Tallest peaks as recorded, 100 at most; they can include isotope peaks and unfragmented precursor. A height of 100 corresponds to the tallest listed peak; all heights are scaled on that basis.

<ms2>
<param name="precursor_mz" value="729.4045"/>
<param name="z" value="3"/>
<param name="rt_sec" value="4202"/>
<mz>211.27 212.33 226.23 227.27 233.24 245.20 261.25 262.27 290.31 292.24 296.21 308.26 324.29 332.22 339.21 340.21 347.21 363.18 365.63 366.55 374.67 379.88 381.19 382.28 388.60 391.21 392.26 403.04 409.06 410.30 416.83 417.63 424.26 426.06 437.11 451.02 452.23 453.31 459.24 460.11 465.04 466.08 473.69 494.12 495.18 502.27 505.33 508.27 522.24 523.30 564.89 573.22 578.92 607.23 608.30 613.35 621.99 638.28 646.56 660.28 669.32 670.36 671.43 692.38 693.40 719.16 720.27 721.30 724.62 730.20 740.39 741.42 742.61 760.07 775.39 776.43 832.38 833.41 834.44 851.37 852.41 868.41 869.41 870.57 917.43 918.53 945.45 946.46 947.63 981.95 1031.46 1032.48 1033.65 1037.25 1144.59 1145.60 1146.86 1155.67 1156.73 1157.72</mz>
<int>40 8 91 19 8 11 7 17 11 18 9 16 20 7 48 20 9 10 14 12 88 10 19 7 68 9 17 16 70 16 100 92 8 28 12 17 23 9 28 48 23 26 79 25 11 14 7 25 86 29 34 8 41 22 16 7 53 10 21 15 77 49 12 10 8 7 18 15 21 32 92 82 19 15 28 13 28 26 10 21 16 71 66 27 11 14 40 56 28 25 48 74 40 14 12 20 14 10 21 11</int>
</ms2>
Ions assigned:
409.06 → y3
522.24 → y4
669.32 → y5
740.39 → y6
868.41 → y7
1031.46 → y8
1144.59 → y9
339.21 → b3
452.23 → b4
638.28 → b5
775.39 → b6
832.38 → b7
416.83 → b7^2+
945.45 → b8
473.69 → b8^2+
1155.67 → b10
660.28 → b11^2+
505.33 → y4-NH3
851.37 → y7-NH3
424.26 → a4
453.31 → b4 isotope
523.30 → y4 isotope
776.43 → b6 isotope
Likeliest peptide: PQLIWHGLPLYQAFLFSR - 99%
Chemical formula: C108H156N26O23; Calculated mass: 2185.1837 Da; Precursor mass error: +3.7 ppm; Cleavages seen: 13 of 17; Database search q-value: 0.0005; From protein: Pyruvate dehydrogenase E1 component subunit alpha (pdhA, P21881); Protein positions: 109-126; Observed mass: 2185.192 Da; Termini: one end was not made by the enzyme

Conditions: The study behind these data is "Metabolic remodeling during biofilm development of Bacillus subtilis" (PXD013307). The sample was obtained from Bacillus subtilis subsp. subtilis NCIB 3610 = ATCC 6051 = DSM 10. Conditions of this sample: strain: NCIB 3610; material: pellicle biofilm cells; time: 32 h. Digestion was done with trypsin. The fragmentation method was HCD. Fragment m/z values are accurate only to about 0.5.